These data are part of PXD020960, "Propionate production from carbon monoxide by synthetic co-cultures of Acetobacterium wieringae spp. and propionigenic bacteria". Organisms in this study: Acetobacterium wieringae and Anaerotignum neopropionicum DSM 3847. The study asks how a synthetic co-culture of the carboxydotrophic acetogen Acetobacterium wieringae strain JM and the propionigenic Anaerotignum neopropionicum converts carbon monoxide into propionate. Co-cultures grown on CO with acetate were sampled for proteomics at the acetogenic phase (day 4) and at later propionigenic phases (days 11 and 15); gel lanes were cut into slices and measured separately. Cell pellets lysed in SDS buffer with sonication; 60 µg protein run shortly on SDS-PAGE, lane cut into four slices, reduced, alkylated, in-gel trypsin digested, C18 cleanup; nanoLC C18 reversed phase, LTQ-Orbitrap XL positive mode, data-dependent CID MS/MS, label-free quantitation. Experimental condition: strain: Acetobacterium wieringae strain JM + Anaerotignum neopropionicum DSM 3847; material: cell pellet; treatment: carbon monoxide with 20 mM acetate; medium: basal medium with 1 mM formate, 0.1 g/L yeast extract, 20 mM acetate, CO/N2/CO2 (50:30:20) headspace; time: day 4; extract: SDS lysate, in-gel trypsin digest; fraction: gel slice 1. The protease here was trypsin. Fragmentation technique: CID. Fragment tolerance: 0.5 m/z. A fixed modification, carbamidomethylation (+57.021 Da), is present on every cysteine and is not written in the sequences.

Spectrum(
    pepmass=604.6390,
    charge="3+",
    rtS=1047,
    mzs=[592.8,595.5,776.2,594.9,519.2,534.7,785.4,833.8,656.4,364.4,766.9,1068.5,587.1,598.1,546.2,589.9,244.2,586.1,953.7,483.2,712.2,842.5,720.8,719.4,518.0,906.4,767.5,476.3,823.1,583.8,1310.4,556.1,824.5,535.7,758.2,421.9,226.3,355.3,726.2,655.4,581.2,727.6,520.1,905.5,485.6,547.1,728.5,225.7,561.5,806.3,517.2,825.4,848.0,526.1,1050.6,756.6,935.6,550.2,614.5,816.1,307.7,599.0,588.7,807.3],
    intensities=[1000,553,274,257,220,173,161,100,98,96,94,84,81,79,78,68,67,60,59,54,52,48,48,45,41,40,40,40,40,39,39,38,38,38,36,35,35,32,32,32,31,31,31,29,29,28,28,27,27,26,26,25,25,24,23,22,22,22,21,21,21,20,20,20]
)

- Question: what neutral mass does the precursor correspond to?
  1810.895 Da, where the mass equals 3 times (m/z − 1.00728).

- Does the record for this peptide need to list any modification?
  None.

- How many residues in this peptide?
  The peptide has 15 residues.

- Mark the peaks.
  * 244.2 = y2 +PK
* 614.5 = y5 +EKI
* 727.6 = y6 +L
* 364.4 = y6^2+
* 421.9 = y7^2+ +D
* 1068.5 = y9 +PE
* 656.4 = y11^2+ +DK
* 720.8 = y12^2+ +E
* 483.2 = b4-H2O
* 833.8 = b14^2+ or y14-H2O^2+

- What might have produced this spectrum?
  QNEEDKPEDLEKIPK (high)

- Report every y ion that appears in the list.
  y2, y5, y6, y7, y9, y11 and y12.

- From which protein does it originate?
  Insulinase family protein (LNN31_12925, A0ABY6HBG5, Acetobacterium wieringae), residues 518 to 532 (not unique: other genes encoding it, 2).

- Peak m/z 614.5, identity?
  Peak at m/z 614.5, assigned y5: the last 5 residues (EKIPK), charge 1+.

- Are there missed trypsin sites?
  1 altogether: after K12.